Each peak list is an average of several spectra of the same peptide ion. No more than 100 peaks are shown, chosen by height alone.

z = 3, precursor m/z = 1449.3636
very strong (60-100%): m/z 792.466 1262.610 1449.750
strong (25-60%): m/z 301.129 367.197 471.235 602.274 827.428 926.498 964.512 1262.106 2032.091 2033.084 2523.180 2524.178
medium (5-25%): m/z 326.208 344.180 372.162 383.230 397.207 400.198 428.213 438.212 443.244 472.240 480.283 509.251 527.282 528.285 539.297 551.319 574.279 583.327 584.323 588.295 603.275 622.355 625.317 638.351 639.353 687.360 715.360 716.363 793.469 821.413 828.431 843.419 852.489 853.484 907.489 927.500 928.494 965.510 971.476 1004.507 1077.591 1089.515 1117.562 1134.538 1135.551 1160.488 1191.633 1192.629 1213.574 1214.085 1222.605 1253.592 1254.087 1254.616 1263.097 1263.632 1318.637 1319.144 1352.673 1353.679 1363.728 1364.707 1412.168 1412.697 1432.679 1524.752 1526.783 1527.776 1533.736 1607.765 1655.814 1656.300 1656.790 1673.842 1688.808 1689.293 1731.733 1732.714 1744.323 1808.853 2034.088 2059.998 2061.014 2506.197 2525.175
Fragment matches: 367.197 y3+ | 480.283 y4+ | 551.319 y5+ | 622.355 y6+ | 792.466 y8+ | 907.489 y9+ | 964.512 y10+ | 1077.591 y11+ | 539.297 y11++ | 1191.633 y12+ | 1363.728 y14+ | 1526.783 y15+ | 1673.842 y16+ | 2059.998 y20+ | 1213.574 y23++ | 2523.180 y24+ | 1262.106 y24++ | 1318.637 y25++ | 301.129 b3+ | 400.198 b4+ | 471.235 b5+ | 602.274 b6+ | 715.360 b7+ | 843.419 b8+ | 971.476 b9+ | 1134.538 b10+ | 1253.592 y24-NH3++ | 443.244 a5+ | 574.279 a6+ | 687.360 a7+ | 472.240 b5+ isotope | 603.275 b6+ isotope | 716.363 b7+ isotope | 793.469 y8+ isotope | 965.510 y10+ isotope | 1135.551 b10+ isotope | 1192.629 y12+ isotope | 1214.085 y23++ isotope | 1254.087 y24-NH3++ isotope | 1262.610 y24++ isotope | 1263.097 y24++ 2nd isotope | 1319.144 y25++ isotope | 1527.776 y15+ isotope | 2061.014 y20+ isotope | 2524.178 y24+ isotope | 2525.175 y24+ 2nd isotope
Proposed sequence: GGWVAMLQQYFATAWIPHNDGTNNFYTANLGN[Deamidated]GIAAIGYK
Est. probability: 99%
Modified residues: deamidation on N32
Molecular formula: C200H285N51O57S
Cleavages seen: 24 of 39
Organism: Escherichia coli

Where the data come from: Source species: Escherichia coli. Fragmentation type: HCD.